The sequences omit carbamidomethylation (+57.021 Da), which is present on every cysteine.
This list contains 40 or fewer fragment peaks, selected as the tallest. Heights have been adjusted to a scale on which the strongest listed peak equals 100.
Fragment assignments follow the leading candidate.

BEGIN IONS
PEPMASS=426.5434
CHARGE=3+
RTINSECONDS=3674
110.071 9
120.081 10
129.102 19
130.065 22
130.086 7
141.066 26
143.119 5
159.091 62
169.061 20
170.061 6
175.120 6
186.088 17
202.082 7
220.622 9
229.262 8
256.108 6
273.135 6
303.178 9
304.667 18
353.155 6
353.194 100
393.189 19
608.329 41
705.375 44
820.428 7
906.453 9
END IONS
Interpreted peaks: y1 = 175.120, y3 = 303.178, y4++ = 220.622, y6 = 608.329, y6++ = 304.667, y7 = 705.375, y7++ = 353.194, y9 = 906.453, b2 = 186.088, b2-NH3 = 169.061, int. SN = 202.082, immonium H = 110.071, immonium W = 159.091
Top hit: ANWSNPPAHGAR, probability 0.99
Modified residues: none; Precursor mass error: +1.8 ppm; Intensity explained: 71%; Bond coverage: 7 of 11; Species: Caenorhabditis elegans; Neutral mass: 1276.608 Da

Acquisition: The sample comes from Caenorhabditis elegans. Sample details: material: whole animals, neuronal proteins labelled by TurboID; genotype: pkc-1(nj3) loss of function; pan-neuronal TurboID; time: young adult; extract: streptavidin-enriched proteins, total peptides. Protease used: trypsin. Acquired on Q Exactive HF with HCD.